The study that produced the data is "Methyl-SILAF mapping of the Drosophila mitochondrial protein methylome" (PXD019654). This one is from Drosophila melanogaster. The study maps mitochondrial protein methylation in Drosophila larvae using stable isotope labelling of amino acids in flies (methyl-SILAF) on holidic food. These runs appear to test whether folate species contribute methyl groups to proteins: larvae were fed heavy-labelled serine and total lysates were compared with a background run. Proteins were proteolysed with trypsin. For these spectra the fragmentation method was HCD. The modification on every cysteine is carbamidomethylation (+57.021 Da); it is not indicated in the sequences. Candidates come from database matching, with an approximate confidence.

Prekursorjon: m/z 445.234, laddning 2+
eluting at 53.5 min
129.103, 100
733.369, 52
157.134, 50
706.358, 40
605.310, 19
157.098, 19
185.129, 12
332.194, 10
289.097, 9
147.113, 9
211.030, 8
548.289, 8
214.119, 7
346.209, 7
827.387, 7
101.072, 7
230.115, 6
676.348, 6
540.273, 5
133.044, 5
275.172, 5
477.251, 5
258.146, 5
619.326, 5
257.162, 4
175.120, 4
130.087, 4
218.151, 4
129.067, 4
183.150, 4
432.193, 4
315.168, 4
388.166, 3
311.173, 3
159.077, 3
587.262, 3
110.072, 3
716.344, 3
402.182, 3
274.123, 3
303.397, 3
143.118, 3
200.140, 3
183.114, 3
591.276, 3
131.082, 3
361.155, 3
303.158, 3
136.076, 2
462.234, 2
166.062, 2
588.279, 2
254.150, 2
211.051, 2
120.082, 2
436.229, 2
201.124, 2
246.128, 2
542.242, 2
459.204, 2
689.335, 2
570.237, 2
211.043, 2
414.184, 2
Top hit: GVGACLNAK (prob. 99%)
Modifications: only the fixed ones | Monoisotopic mass: 888.4487 Da | Cleavages seen: 6 of 8 | Source protein: SD03319p (Stoml2, Q8T3K9) | Location: 342-350 | Species: Drosophila melanogaster | Neutral mass: 888.453 Da | Stretches of unproven order: G1-V2, C5-L6
Matched peaks:
147.113 → y1
218.151 → y2
332.194 → y3
605.310 → y5
303.158 → y5 2+
676.348 → y6
733.369 → y7
157.098 → b2
214.119 → b3
130.087 → y1-NH3
200.140 → y2-H2O
201.124 → y2-NH3
315.168 → y3-NH3
588.279 → y5-NH3
716.344 → y7-NH3
129.103 → a2
436.229 → p-H2O 2+
101.072 → internal GA-CO
129.067 → internal GA
246.128 → internal CL-CO
274.123 → internal CL
289.097 → internal GAC
388.166 → internal CLN
402.182 → internal GACL
459.204 → internal ACLN
133.044 → imm. C(cam)